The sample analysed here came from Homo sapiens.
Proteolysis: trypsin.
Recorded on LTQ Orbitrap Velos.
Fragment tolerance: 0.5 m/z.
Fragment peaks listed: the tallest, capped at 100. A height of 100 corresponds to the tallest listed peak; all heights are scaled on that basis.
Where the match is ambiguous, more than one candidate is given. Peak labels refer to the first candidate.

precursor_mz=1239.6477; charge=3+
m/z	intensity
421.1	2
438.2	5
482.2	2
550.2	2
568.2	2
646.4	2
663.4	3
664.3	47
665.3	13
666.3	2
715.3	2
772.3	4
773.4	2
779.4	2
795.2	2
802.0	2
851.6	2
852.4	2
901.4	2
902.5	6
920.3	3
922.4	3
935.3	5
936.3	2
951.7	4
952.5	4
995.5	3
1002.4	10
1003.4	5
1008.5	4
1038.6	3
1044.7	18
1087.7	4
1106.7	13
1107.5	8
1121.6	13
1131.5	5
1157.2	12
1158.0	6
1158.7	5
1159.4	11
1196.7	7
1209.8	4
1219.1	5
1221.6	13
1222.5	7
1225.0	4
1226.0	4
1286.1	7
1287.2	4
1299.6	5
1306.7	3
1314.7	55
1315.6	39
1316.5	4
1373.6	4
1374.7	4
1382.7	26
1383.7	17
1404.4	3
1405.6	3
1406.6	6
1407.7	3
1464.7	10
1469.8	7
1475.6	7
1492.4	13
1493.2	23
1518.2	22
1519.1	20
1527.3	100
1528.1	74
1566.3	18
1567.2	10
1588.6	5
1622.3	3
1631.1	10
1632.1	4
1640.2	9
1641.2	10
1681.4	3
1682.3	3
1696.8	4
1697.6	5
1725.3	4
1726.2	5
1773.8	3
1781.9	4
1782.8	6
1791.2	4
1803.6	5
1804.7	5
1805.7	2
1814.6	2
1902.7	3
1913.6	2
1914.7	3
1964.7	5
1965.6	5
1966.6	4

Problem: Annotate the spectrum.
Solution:
m/z 438.2: y4
m/z 550.2: y5-NH3
m/z 664.3: y6
m/z 665.3: y6 isotope
m/z 715.3: b6-H2O
m/z 772.3: b7-H2O
m/z 773.4: b7-H2O isotope
m/z 779.4: y7
m/z 902.5: y17 2+
m/z 935.3: b8-H2O
m/z 936.3: b8-H2O isotope
m/z 1002.4: y9
m/z 1003.4: y9 isotope
m/z 1008.5: y19 2+
m/z 1044.7: y29 3+
m/z 1106.7: y21 2+
m/z 1121.6: b21 2+
m/z 1131.5: y10
m/z 1157.2: y22 2+
m/z 1221.6: y23 2+
m/z 1286.1: y24 2+
m/z 1314.7: y25 2+
m/z 1382.7: y26 2+
m/z 1464.7: y27 2+
m/z 1469.8: b27 2+
m/z 1475.6: y13
m/z 1493.2: y28 2+
m/z 1518.2: b28-H2O 2+
m/z 1527.3: b28 2+
m/z 1566.3: y29 2+
m/z 1631.1: y30 2+ or b30-H2O 2+
m/z 1640.2: b30 2+
m/z 1681.4: y31 2+
m/z 1696.8: b31 2+
m/z 1725.3: b32 2+
m/z 1781.9: b33 2+

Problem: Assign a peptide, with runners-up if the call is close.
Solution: ELLTEFGYK[Label:13C(6)15N(2)]GEETPVIVGSALC[Carbamidomethyl]ALEGR[Label:13C(6)15N(4)]DPELGLK[Label:13C(6)15N(2)] (prob. 0.99)

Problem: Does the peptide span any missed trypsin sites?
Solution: None present.

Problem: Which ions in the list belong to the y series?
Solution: y4, y6, y7, y9, y10, y13, y17, y19, y21, y22, y23, y24, y25, y26, y27, y28, y29 and y31.

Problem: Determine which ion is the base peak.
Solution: m/z 1527.3 is due to b28 2+, that is, the first 28 residues (ELLTEFGYKGEETPVIVGSALCALEGRD), charge 2+.